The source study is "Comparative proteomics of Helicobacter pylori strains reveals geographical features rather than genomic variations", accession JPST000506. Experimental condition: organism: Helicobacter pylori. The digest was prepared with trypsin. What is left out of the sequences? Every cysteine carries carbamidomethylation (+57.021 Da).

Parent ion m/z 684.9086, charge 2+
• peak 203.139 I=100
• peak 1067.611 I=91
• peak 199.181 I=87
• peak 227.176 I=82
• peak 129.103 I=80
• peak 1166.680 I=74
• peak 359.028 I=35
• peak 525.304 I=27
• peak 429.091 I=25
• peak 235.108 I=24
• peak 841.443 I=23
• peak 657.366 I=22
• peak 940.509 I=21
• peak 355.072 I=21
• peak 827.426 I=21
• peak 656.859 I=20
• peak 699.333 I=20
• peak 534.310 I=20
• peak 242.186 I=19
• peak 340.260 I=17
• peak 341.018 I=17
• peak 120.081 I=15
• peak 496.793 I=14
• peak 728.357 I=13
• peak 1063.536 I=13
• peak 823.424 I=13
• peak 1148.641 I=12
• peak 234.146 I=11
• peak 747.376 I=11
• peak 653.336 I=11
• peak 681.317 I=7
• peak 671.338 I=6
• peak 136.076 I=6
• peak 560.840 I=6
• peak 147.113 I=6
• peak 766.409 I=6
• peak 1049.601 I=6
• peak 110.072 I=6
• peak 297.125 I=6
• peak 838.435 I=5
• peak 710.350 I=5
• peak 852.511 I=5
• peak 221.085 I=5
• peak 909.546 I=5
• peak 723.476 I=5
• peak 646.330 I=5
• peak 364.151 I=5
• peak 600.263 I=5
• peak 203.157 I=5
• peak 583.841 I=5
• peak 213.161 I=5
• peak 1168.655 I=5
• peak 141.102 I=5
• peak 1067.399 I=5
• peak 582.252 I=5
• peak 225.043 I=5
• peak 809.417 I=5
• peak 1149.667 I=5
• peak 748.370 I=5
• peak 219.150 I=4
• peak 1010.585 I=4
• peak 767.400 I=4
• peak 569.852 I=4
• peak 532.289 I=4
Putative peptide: ILLKPASEGTGVIA - 0.99
PTMs: none
Formula: C62H109N15O19
Theoretical neutral mass: 1367.8024 Da
Precursor mass error: +0.2 ppm
Bond coverage: 8 of 13
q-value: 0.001
Source protein: Small ribosomal subunit protein uS5 (rpsE, P66572)
Position in protein: 92-105
Identified fragments: 199.18 is a2; 203.14 is y2; 213.16 is internal-VI; 227.18 is b2; 242.19 is internal-LK; 340.26 is b3; 496.79 is b10-H2O++; 525.30 is b11-H2O++; 534.31 is b11++; 583.84 is b12++; 723.48 is b7; 852.51 is b8; 909.55 is b9; 1010.59 is b10; 1049.60 is b11-H2O; 1067.61 is b11; 1149.67 is b12-NH3; 1166.68 is b12